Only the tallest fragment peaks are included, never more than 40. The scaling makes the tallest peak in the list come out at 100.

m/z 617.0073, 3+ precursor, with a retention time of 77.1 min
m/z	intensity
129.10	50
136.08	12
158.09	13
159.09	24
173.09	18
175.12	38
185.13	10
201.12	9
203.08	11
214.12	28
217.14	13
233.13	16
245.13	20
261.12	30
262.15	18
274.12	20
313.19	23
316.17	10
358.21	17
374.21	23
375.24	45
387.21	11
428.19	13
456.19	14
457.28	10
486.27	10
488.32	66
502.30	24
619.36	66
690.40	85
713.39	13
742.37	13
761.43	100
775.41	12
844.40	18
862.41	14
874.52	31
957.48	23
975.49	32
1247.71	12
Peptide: EASWKPYIIAAMILSR (confidence 99%)
Modifications: none; Precursor error: +1.8 ppm; Cleavages seen: 10 of 15; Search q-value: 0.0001; Neutral mass: 1848.000 Da; Order taken from the database: E1-K5, P6-Y7
What each peak is: 761.43 [y7], 690.40 [y6], 619.36 [y5], 488.32 [y4], 375.24 [y3], 175.12 [y1], 975.49 [b8], 874.52 [y8], 261.12 [PY internal], 159.09 [W immonium], 502.30 [KPYI internal], 374.21 [PYI internal], 957.48 [b8-H2O], 274.12 [SW internal], 245.13 [y2-NH3], 173.09 [a2], 262.15 [y2], 844.40 [b7-H2O], 358.21 [y3-NH3], 233.13 [PY-CO internal], 862.41 [b7], 456.19 [b4-H2O], 158.09 [y1-NH3], 1247.71 [y11], 136.08 [Y immonium], 387.21 [IAAM internal], 203.08 [AM internal], 316.17 [AMI internal], 185.13 [IA internal], 201.12 [LS internal]

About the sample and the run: The sample was taken from Escherichia coli. Protease for the digest: trypsin. The instrument in this experiment was Q Exactive; ions were fragmented by HCD.